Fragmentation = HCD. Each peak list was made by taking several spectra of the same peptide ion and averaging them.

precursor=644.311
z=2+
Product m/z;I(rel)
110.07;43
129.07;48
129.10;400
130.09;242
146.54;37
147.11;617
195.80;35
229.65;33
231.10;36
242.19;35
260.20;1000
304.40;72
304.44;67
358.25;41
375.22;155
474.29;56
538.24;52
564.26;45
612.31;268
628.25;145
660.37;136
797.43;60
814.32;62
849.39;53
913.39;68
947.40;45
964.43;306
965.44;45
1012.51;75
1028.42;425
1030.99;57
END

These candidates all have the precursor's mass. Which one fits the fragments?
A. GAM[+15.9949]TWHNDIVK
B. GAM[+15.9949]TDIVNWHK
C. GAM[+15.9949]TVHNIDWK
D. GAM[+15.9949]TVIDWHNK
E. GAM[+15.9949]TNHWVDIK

Candidate E: GAM[+15.9949]TNHWVDIK. b and y ion matches: 5 for A, 3 for B, 3 for C, 3 for D and 12 for E.

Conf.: firm
Marked peaks: 147.11 = y1; 260.20 = y2; 375.22 = y3; 474.29 = y4; 660.37 = y5; 797.43 = y6; 1012.51 = y8; 129.07 = b2; 628.25 = b6; 814.32 = b7; 913.39 = b8; 1028.42 = b9; 129.10 = y1-H2O; 130.09 = y1-NH3; 242.19 = y2-H2O; 564.26 = b6-CH4SO; 849.39 = b8-CH4SO; 964.43 = b9-CH4SO; 612.31 = parent-CH4SO^2; 538.24 = int(HWVD); 110.07 = Imm-H; 965.44 = b9-CH4SO isotope